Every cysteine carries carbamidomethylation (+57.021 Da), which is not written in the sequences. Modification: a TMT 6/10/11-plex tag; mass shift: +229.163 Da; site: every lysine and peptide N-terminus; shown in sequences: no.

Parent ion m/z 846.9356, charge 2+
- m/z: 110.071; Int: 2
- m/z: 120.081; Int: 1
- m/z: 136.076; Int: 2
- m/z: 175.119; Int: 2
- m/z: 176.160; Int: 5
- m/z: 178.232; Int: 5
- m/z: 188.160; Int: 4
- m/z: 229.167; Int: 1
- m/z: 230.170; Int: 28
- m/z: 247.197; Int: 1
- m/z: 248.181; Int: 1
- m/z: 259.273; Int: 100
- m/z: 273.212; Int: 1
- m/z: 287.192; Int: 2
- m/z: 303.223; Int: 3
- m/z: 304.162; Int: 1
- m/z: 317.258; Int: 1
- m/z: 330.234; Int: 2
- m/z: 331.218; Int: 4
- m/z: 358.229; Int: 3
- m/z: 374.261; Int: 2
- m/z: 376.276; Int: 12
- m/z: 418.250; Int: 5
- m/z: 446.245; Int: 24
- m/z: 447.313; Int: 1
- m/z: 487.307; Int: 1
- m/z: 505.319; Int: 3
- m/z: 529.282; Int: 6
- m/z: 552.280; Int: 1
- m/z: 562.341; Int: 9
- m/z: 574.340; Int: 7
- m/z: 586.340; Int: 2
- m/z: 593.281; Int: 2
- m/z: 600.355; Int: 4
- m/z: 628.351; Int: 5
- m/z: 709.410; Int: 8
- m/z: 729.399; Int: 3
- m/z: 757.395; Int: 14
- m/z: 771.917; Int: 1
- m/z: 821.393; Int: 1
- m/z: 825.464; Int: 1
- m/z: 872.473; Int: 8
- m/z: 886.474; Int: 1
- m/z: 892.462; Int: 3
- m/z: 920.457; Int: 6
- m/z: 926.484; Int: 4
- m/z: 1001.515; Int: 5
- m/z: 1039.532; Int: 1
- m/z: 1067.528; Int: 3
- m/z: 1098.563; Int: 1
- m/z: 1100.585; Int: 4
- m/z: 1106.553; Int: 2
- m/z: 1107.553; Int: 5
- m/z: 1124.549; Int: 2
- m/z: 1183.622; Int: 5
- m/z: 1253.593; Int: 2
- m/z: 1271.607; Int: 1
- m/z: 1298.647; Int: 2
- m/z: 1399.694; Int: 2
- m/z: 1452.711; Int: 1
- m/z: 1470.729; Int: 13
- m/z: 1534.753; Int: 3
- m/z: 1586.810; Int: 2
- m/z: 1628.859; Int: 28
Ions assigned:
  376.276 y1
  505.319 y2
  562.341 y3
  709.410 y4
  872.473 y5
  1001.515 y6
  1100.585 y7
  331.218 b1
  446.245 b2
  593.281 b3
  821.393 b5
  487.307 y2-H2O
  1183.622 y8-CH4SO
  1298.647 y9-CH4SO
  529.282 b3-CH4SO
  628.351 b4-CH4SO
  757.395 b5-CH4SO
  920.457 b6-CH4SO
  1067.528 b7-CH4SO
  1124.549 b8-CH4SO
  1253.593 b9-CH4SO
  303.223 a1
  418.250 a2
  120.081 imm F
  136.076 imm Y
  230.170 tag ion
Potential peptides: {"TDM[+15.9949]VEYFGEK": "almost certain"}
Modifications: oxidation on M3
Monoisotopic mass: 1691.8482 Da
Precursor error: +5.0 ppm
Matched intensity: 42%
Cleavages seen: 9 of 9
Source protein: 5-methyltetrahydropteroyltriglutamate--homocysteine methyltransferase (metE, P80877)
Protein's organism: Bacillus subtilis
Stretches of unproven order: none

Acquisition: Sampled organism(s): Bacillus subtilis PY79. Experimental condition: strain: PY79; material: mature spores; extract: high pH reversed-phase peptide fraction; fraction: 2. Protein cleavage by trypsin. Instrument used: Orbitrap Fusion.